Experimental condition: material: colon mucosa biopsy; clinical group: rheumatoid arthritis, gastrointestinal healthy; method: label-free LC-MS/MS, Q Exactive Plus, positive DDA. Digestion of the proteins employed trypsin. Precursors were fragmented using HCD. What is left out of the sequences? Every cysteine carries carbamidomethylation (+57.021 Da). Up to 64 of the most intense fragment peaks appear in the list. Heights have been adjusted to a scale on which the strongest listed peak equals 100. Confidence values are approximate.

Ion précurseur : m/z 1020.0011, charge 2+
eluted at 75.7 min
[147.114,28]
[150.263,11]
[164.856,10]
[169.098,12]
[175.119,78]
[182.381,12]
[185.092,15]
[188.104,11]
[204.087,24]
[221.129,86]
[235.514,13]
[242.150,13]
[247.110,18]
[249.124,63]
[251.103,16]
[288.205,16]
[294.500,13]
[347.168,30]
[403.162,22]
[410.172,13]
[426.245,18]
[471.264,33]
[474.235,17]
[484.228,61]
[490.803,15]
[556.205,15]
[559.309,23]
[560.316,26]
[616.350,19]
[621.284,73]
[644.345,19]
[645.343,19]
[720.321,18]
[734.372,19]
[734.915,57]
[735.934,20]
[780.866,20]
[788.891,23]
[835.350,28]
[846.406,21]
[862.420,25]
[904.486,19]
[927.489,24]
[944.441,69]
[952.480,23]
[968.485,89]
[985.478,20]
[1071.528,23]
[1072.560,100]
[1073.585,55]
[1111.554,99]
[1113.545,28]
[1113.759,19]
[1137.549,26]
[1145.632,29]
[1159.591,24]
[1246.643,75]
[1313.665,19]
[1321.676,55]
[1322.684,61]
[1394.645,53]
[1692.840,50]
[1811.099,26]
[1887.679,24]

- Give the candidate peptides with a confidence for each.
  TFVN(+0.98)GSSVSSPIQLHHGDR (confidence 99%)

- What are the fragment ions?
  y1 175.119 | a2 221.129 | b2 249.124 | y3 347.168 | y4 484.228 | y5 621.284 | y6 734.372 | y15++ 788.891 | y16++ 846.406 | y7 862.420 | y9 1072.560 | y10 1159.591 | y11 1246.643 | b16 1692.840

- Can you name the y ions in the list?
  y1, y3, y4, y5, y6, y7, y9, y10, y11, y15 and y16.